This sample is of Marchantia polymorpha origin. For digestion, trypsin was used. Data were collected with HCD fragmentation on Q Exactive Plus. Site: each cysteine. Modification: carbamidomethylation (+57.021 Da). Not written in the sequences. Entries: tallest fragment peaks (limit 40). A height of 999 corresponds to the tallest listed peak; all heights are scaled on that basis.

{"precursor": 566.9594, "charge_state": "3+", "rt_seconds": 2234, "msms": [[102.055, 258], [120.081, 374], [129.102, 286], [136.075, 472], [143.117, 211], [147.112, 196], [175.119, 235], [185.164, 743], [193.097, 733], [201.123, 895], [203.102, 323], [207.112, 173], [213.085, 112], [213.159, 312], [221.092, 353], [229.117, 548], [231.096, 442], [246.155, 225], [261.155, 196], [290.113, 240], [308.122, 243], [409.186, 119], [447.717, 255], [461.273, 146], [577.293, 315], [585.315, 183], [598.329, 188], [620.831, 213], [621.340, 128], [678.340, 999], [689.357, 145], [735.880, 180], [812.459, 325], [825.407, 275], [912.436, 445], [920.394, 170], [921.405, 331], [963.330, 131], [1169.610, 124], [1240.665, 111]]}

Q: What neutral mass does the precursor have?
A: 1697.856 Da [(m/z − 1.00728) × 3].

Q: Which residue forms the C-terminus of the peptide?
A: K (lysine).

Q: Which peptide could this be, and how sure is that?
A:
1. VETEASGNVTLHTVNK (very strong, 99%)

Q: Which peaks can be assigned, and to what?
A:
147.112	y1+
261.155	y2+
461.273	y4+
598.329	y5+
812.459	y7+
585.315	y11++
1240.665	y12+
620.831	y12++
735.880	y14++
229.117	b2+
129.102	y1-H2O+
201.123	a2+
102.055	immonium E

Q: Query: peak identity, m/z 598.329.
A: That's y5+ at m/z 598.329, in other words the last 5 residues (HTVNK), charge 1+.

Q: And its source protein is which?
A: nicotinate-nucleotide diphosphorylase (carboxylating) (AXG93_3036s1260, A0A176W7N6), residues 464 to 479 (shared; other genes: 1).

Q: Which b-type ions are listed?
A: b2.